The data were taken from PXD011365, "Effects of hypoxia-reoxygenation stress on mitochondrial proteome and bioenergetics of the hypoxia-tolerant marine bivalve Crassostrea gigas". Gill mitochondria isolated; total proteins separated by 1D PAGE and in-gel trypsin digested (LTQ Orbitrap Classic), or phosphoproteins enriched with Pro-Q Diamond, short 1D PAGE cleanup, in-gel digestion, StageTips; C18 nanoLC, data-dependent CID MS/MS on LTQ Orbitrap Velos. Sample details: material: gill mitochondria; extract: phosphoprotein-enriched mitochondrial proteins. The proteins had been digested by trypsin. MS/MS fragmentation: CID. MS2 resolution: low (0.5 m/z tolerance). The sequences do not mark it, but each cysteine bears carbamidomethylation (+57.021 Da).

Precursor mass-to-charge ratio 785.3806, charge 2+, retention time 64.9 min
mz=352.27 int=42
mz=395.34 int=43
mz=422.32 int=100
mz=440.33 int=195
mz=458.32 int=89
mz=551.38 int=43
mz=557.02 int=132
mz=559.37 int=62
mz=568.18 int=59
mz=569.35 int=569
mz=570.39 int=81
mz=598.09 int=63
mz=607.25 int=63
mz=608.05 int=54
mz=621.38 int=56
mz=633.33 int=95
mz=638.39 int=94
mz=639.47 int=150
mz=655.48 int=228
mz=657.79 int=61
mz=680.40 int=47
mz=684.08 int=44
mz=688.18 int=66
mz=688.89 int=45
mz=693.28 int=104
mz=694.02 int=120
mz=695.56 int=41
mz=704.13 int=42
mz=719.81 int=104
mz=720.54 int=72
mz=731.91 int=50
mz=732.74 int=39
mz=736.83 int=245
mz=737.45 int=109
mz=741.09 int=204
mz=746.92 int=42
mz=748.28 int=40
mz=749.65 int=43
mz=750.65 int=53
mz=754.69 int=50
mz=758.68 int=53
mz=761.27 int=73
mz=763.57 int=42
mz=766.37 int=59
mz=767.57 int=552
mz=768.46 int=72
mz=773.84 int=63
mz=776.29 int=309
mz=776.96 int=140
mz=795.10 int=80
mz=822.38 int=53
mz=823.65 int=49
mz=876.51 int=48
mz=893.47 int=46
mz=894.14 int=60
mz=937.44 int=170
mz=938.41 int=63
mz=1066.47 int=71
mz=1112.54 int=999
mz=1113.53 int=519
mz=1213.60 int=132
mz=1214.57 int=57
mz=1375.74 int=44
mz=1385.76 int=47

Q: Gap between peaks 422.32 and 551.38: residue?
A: Measured gap 129.06 versus residue mass 129.04: a match to glutamate (E).

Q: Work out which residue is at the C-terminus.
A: It is lysine (K).

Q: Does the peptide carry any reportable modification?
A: Modifications to report: none.

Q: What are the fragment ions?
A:
* 422.32 = y3+
* 551.38 = y4+
* 680.40 = y5+
* 1112.54 = y9+
* 557.02 = y9++
* 1213.60 = y10+
* 1385.76 = y12+
* 693.28 = y12++
* 458.32 = b5+
* 741.09 = y13-H2O++
* 440.33 = b5-H2O+
* 776.29 = p-H2O++
* 1113.53 = y9+ isotope
* 1214.57 = y10+ isotope

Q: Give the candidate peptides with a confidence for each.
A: AIATTPGYDEEFQK
P(correct): 0.90

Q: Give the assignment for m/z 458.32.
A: m/z 458.32 is labelled b5+, which refers to the first 5 residues (AIATT), charge 1+.